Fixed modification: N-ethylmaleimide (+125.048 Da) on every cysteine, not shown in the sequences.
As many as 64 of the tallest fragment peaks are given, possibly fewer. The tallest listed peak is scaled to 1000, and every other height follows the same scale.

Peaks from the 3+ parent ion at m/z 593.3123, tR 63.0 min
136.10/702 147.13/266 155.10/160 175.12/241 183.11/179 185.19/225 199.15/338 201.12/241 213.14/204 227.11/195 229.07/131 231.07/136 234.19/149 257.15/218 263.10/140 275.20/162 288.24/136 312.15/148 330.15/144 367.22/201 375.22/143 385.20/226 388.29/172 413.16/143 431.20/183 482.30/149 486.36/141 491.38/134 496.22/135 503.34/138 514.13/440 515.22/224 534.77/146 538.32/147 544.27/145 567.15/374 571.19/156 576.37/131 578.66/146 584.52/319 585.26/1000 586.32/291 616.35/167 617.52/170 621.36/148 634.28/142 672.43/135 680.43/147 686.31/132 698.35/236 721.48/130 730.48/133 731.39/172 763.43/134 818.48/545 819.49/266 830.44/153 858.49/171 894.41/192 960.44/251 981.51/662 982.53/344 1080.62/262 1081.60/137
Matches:
1. (+26.02)-AGTEEAIVYSDIDLKK: probable
Backbone bonds with an ion: 13 of 15
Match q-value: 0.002
Taxon: Homo sapiens
Order not fixed by the main ion series: A1-G2, T3-E4
Peak annotations: 147.13 is y1, 275.20 is y2, 388.29 is y3, 503.34 is y4, 616.35 is y5, 731.39 is y6, 818.48 is y7, 981.51 is y8, 491.38 is y8++, 1080.62 is y9, 155.10 is b2, 385.20 is b4, 514.13 is b5, 585.26 is b6, 698.35 is b7, 960.44 is b9, 367.22 is b4-H2O, 496.22 is b5-H2O, 567.15 is b6-H2O, 136.10 is imm. Y, 586.32 is b6 13C, 819.49 is y7 13C, 982.53 is y8 13C, 1081.60 is y9 13C

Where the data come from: Organisms in this study: Homo sapiens and Mus musculus. Recorded for this sample: extract: in-gel tryptic digest. Proteins were subjected to digestion with trypsin. Run on Orbitrap Fusion Lumos, fragmented with HCD. Low-resolution MS/MS; allow 0.5 m/z on fragment masses.